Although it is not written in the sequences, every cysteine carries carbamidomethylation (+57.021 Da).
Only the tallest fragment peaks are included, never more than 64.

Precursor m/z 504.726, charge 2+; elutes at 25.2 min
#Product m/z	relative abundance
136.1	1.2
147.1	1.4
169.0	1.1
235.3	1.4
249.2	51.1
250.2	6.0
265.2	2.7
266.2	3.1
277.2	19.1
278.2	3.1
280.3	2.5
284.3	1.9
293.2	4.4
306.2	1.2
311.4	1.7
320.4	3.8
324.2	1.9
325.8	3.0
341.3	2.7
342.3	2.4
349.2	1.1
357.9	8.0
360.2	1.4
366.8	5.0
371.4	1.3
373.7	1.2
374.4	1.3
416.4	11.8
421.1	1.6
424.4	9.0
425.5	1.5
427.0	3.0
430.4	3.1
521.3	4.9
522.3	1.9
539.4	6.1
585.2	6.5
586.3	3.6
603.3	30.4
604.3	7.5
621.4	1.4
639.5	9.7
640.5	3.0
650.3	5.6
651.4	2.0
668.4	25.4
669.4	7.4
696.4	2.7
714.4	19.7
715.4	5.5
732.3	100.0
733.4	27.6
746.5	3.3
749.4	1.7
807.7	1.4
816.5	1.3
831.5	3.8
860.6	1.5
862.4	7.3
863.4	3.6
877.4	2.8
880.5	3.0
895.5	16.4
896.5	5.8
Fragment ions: y6 (732.3), a2 (249.2), y5 (603.3), y6 isotope (733.4), b5 (668.4), y6-H2O (714.4), b2 (277.2), y7 (895.5), y6-H2O++ (357.9), y5 isotope (604.3), b5 isotope (669.4), b7 (862.4), y5-H2O (585.2), y7 isotope (896.5), b5-H2O (650.3), y6++ (366.8), b4 (521.3), b7 isotope (863.4), y2-H2O (266.2), y7-H2O (877.4), y3 (341.3), b5-H2O isotope (651.4), b4 isotope (522.3)
Putative IDs: {"LYEDM[Oxidation]GHK": "99%"}
Mods: oxidation on M5 | Monoisotopic mass: 1007.4382 Da | Intensity explained: 75% | Cleavages seen: 6 of 7 | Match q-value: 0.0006 | Taxon: Bdellovibrio bacteriovorus | Residues the ladder does not order: G6-H7

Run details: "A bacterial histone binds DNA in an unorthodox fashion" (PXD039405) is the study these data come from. Sample conditions: organism: Bdellovibrio bacteriovorus; material: cells; extract: sucrose gradient top fraction (soluble cytosolic proteins); method: LTQ Orbitrap Velos, CID, 120 min stepped gradient. Proteins were proteolysed with trypsin. Fragmentation was carried out by CID. Fragment masses are of low resolution, good to about 0.5 m/z.